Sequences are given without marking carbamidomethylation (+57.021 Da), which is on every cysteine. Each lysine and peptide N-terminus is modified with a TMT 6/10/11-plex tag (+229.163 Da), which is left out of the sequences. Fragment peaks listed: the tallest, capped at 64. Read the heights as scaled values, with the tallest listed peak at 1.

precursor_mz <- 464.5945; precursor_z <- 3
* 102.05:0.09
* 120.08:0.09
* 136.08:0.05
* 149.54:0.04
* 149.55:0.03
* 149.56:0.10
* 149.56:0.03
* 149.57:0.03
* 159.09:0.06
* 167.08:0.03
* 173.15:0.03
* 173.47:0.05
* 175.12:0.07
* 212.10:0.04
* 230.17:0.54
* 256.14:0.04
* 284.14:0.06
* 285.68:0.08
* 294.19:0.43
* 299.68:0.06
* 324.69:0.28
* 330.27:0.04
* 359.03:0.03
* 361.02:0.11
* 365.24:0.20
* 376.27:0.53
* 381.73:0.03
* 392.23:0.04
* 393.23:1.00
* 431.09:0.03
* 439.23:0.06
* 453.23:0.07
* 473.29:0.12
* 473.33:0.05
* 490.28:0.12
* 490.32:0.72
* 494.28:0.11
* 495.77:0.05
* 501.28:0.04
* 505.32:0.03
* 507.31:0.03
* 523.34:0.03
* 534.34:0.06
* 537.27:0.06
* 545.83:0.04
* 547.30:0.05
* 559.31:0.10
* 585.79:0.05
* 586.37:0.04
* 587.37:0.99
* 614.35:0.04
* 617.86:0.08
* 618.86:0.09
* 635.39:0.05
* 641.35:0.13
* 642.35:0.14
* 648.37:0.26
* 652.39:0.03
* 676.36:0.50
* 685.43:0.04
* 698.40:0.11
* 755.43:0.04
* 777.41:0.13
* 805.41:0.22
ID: YPWEPNK [almost certain]
Molecular formula: C61[13C]8H100N12[15N]2O16
Calculated mass: 1390.7651 Da
Explained intensity: 71%
Bonds covered: 6 of 6
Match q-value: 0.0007
Identified fragments: 376.27 is y1; 490.32 is y2; 587.37 is y3; 294.19 is y3++; 393.23 is b1; 490.28 is b2; 676.36 is b3; 805.41 is b4; 473.29 is y2-NH3; 285.68 is y3-NH3++; 698.40 is y4-H2O; 365.24 is a1; 648.37 is a3; 777.41 is a4; 212.10 is int. PN; 256.14 is int. PW-CO; 284.14 is int. PW; 102.05 is immonium E; 136.08 is immonium Y; 159.09 is immonium W; 230.17 is tag ion

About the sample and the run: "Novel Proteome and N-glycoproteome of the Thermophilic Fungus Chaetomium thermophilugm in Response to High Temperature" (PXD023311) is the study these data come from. Organism: Thermochaetoides thermophila. The sample: strain: CGMCC 3.17990; material: mycelium; medium: CCM medium; time: 3 days growth; temperature: 30, 50 and 55 °C mixed in one TMT set; fraction: 10. The proteins underwent trypsin digestion. Instrument: Q Exactive Plus, HCD.